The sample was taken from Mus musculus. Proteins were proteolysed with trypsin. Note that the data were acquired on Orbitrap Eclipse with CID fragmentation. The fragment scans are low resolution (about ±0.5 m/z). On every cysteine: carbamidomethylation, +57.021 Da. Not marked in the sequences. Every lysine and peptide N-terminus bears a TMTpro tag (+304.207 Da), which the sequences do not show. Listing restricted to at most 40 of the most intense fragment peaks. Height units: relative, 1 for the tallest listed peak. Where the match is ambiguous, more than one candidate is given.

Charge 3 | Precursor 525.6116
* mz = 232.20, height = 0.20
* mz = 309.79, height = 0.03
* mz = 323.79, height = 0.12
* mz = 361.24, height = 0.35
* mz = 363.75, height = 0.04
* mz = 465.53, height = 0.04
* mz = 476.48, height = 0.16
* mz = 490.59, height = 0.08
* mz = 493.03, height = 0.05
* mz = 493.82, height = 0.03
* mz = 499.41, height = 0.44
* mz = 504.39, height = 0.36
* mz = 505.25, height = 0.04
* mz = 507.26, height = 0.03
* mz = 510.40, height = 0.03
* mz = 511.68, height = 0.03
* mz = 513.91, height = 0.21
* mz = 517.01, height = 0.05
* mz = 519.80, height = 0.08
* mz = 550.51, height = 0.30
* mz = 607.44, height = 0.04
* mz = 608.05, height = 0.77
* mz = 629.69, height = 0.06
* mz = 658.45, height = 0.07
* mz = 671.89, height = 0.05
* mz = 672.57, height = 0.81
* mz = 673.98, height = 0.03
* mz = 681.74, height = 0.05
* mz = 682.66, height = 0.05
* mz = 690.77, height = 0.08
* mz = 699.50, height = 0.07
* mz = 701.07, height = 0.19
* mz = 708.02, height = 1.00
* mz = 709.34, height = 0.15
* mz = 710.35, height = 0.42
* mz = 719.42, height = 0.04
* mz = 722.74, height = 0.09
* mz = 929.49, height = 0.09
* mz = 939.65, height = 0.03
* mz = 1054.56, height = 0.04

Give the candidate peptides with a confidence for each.
1. ANRPLQDDEGR 99%

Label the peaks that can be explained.
232.20 is y2; 361.24 is y3; 719.42 is y6; 929.49 is y8; 465.53 is y8(2+); 323.79 is b3(2+); 493.03 is b6(2+); 550.51 is b7(2+); 608.05 is b8(2+); 672.57 is b9(2+); 701.07 is b10(2+); 519.80 is p-H2O(3+)

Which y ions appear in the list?
y2, y3, y6 and y8.

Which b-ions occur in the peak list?
b3, b6, b7, b8, b9 and b10.

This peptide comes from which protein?
U5 small nuclear ribonucleoprotein 200 kDa helicase (Snrnp200, Q6P4T2), residues 1691 to 1701.